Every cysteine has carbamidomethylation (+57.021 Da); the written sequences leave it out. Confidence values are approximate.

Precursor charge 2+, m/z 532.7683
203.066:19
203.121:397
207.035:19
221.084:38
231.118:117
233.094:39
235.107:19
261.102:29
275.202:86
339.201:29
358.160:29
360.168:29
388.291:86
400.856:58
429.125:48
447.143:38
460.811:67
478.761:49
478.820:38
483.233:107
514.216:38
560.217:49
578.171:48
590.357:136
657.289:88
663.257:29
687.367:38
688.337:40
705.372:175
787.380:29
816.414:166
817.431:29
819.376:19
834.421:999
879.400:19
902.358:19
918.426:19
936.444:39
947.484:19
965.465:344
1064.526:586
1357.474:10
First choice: VMEDSDLKK
Est. probability: 99%
Next best: none
Modifications: none | Precursor error: +0.1 ppm | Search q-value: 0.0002 | Measured neutral mass: 1063.522 Da | Stretches of unproven order: S5-D6
Annotation: 203.07 int. DS | 203.12 a2+ | 231.12 b2+ | 275.20 y2+ | 388.29 y3+ | 483.23 y8++ | 590.36 y5+ | 687.37 y6-H2O+ | 705.37 y6+ | 816.41 y7-H2O+ | 834.42 y7+ | 918.43 b8+ | 965.47 y8+ | 1064.53 precursor+

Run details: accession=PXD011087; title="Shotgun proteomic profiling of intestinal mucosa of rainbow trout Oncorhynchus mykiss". The sample material stems from Oncorhynchus mykiss. Recorded for this sample: material: posterior intestinal mucosa; treatment: mock exposure (sterile tryptic soya broth); time: 3 days post exposure; extract: FASP tryptic digest. Proteins were digested with trypsin. The instrument used was TripleTOF 5600.